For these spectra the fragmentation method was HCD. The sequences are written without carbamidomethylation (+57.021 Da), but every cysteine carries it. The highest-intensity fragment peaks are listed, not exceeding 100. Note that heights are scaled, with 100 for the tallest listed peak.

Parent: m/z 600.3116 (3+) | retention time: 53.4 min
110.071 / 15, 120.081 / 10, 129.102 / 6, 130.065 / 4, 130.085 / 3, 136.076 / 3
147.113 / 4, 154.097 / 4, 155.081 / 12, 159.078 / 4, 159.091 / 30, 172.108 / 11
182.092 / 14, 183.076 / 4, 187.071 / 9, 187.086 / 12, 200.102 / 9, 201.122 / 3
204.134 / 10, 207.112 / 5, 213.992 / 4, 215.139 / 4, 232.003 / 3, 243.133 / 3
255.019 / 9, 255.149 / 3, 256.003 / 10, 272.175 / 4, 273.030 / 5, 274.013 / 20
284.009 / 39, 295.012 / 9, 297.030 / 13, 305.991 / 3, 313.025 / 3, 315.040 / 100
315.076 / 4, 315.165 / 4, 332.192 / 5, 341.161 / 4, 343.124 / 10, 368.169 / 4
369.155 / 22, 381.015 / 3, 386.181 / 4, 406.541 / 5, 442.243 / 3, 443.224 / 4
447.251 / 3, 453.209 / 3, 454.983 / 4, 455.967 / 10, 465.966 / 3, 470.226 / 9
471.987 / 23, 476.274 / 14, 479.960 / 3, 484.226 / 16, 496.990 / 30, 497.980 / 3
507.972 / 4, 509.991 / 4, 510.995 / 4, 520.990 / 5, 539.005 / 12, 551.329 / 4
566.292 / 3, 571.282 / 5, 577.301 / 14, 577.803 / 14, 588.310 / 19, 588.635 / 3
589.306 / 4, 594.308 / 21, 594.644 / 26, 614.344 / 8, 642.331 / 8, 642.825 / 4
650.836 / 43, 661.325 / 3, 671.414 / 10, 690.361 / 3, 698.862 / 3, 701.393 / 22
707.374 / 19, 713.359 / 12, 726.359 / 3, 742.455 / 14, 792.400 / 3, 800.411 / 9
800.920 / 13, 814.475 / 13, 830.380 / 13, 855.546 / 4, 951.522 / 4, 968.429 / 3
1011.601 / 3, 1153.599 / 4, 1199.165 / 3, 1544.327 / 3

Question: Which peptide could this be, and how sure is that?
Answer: QAWLFSDHLIQQQGK, probability 99%

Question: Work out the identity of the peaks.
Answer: 147.113 [y1], 204.134 [y2], 332.192 [y3], 588.310 [y5], 701.393 [y6], 814.475 [y7], 476.274 [y8++], 1153.599 [y10], 577.301 [y10++], 650.836 [y11++], 707.374 [y12++], 800.411 [y13++], 200.102 [b2], 386.181 [b3], 129.102 [y1-H2O], 130.085 [y1-NH3], 315.165 [y3-NH3], 442.243 [y4-H2O], 443.224 [y4-NH3], 571.282 [y5-NH3], 698.862 [y12-NH3++], 182.092 [b2-H2O], 183.076 [b2-NH3], 368.169 [b3-H2O], 369.155 [b3-NH3], 830.380 [b7-H2O], 968.429 [b8-NH3], 484.226 [b8-H2O++], 172.108 [a2], 594.308 [precursor-H2O+++], 453.209 [internal SDHL], 110.071 [H immonium], 120.081 [F immonium], 159.091 [W immonium], 577.803 [y10++ 13C], 594.644 [precursor-H2O+++ 13C]

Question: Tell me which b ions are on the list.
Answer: b2 and b3.

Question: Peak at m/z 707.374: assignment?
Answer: m/z: 707.374 | Ion: y12++ | Description: the last 12 residues (LFSDHLIQQQGK), charge 2+

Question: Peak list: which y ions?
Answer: y1, y2, y3, y5, y6, y7, y8, y10, y11, y12 and y13.